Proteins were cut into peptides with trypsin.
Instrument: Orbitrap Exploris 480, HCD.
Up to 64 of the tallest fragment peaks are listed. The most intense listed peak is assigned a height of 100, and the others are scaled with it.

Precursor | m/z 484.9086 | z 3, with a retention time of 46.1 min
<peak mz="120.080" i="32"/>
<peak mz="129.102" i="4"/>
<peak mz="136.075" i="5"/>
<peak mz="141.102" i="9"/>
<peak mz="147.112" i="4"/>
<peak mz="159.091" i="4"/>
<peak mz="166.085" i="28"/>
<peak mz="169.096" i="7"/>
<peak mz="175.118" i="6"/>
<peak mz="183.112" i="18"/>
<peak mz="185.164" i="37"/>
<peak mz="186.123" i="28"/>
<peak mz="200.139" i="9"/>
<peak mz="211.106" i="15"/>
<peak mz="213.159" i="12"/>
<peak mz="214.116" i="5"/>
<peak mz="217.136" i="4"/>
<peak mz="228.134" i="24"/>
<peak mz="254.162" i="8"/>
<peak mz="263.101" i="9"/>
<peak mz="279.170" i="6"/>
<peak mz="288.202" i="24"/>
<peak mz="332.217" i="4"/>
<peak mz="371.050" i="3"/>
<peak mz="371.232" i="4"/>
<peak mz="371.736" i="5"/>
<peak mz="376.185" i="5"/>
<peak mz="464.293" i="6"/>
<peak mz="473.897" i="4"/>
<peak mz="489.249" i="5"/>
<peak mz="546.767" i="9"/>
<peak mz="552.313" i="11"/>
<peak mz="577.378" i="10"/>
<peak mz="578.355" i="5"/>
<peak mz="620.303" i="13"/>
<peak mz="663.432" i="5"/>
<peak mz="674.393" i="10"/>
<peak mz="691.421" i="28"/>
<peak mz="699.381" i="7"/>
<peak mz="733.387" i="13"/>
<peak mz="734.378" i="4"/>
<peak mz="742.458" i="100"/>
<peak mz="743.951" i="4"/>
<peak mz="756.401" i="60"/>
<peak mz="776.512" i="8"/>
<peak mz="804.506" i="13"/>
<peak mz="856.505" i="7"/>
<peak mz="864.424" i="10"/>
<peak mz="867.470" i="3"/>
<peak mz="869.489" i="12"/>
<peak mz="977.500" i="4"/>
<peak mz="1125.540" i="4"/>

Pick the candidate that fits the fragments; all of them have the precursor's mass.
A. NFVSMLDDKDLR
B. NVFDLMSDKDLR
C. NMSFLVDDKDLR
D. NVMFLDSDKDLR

B. Matching b and y ions: 3 for A, 9 for B, 2 for C and 5 for D.

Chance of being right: 99%
Ion assignments:
120.080 → immonium F
175.118 → y(1)
186.123 → a(2)
214.116 → b(2)
288.202 → y(2)
376.185 → internal FDL
489.249 → y(8)++
546.767 → y(9)++
620.303 → y(10)++
733.387 → y(6)
864.424 → y(7)
977.500 → y(8)